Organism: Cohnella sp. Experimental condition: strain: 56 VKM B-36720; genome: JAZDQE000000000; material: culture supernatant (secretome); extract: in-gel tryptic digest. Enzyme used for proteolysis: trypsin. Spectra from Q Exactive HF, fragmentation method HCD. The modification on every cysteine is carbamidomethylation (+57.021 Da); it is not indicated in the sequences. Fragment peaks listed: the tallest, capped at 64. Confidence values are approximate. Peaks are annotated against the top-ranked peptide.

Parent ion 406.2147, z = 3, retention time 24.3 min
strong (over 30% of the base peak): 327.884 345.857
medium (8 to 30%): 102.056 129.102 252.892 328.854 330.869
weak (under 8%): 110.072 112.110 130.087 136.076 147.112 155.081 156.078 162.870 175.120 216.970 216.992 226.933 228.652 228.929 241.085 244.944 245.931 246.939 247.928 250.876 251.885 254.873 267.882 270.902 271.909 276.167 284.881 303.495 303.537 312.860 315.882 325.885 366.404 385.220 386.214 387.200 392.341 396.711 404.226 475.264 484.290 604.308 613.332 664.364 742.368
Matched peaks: 175.12 y1 +R | 276.17 y2 +T | 404.23 y3 +Q | 475.26 y4 +A | 604.31 y5 +E | 385.22 b3 +LRD | 484.29 b4 +V | 613.33 b5 +E | 742.37 b6 +E | 386.21 y3-18 | 387.20 y3-17 | 102.06 imm(E)
Sequence: LRDVEEAQTR [0.90]
Monoisotopic mass: 1215.6208 Da | Precursor error: +1.2 ppm | Explained intensity: 14% | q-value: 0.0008 | Precursor neutral mass: 1215.622 Da | Residues the ladder does not order: L1-D3